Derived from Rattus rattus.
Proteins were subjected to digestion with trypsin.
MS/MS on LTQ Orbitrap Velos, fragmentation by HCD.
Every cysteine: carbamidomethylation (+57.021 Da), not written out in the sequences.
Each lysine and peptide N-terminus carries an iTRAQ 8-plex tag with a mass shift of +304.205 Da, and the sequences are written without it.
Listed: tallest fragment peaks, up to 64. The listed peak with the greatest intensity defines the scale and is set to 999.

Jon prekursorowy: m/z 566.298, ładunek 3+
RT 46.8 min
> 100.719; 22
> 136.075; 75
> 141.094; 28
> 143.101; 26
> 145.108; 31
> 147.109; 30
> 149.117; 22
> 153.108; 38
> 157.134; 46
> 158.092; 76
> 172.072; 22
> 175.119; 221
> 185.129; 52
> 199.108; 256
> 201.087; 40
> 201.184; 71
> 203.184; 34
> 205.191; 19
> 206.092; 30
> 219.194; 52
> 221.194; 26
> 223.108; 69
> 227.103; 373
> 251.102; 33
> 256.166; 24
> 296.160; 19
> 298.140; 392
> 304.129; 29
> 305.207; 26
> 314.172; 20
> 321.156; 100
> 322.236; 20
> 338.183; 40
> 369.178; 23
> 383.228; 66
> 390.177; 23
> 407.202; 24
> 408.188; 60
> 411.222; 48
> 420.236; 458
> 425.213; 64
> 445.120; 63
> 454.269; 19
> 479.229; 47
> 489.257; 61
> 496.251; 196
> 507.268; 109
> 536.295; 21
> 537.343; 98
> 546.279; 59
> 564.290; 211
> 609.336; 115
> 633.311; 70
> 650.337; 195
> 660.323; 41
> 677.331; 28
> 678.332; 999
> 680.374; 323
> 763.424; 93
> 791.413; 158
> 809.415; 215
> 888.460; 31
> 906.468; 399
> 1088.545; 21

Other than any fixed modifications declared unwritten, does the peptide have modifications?
Nope.

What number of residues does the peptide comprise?
13 amino acid residues.

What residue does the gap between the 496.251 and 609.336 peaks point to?
Measured gap 113.085 versus residue mass 113.084: a match to leucine or isoleucine (L/I).

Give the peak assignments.
y1	175.12
y2	338.18
y3	425.21
y4	496.25
y5	609.34
y6	680.37
y7	809.42
y8	906.47
b1	420.24
b2	507.27
b3	564.29
b4	678.33
b5	791.41
b6	888.46
b8	1088.55
y1-NH3	158.09
y2-NH3	321.16
y3-H2O	407.20
y3-NH3	408.19
y4-NH3	479.23
y5-H2O²⁺	296.16
b2-H2O	489.26
b3-H2O	546.28
b4-H2O	660.32
a3	536.30
a4	650.34
a5	763.42
int. AI-CO	157.13
int. GN	172.07
int. AI	185.13
int. PE-CO	199.11
int. EA	201.09
int. SY-CO	223.11
int. PE	227.10
int. SY	251.10
int. AIA	256.17
int. PEA	298.14
int. EAI	314.17
int. IPEA	411.22
Y immonium	136.08
intact tag	305.21

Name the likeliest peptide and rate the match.
DSGNIPEAIASYR
Confidence: 0.99

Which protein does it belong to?
UDP-N-acetylglucosamine--peptide N-acetylglucosaminyltransferase 110 kDa subunit (Ogt, P56558, Rattus norvegicus), residues 431 to 443.

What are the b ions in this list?
b1, b2, b3, b4, b5, b6 and b8.

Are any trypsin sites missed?
The peptide contains none.

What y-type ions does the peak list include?
y1, y2, y3, y4, y5, y6, y7 and y8.